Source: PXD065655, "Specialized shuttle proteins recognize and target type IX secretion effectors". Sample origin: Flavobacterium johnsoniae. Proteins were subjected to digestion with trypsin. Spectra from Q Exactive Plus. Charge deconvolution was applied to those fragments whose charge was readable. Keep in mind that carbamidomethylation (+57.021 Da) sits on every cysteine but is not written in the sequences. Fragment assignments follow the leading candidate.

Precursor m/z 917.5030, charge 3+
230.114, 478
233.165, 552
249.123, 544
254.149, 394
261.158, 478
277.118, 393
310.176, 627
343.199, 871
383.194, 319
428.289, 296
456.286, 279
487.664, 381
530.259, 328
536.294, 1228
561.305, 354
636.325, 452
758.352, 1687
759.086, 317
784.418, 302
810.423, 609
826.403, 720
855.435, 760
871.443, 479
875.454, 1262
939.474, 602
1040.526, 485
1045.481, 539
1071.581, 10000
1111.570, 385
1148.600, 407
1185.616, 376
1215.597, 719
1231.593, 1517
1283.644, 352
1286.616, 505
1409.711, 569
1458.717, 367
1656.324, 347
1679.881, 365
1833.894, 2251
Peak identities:
- 230.114: int(TGA)
- 254.149: b3-H2O
- 343.199: b4
- 428.289: a5
- 456.286: b5
- 536.294: y10^2+
- 561.305: y5
- 875.454: y8
- 1071.581: y10
- 1409.711: y13-H2O
Peptide matches:
* ITGAIATIKPDEIQDLPVSNLGESLR (0.30)
* LTGAIATIKPDEIQDLPVSNLGESLR (0.30)
Mass alone cannot separate the I and L versions.
Precursor neutral mass: 2749.487 Da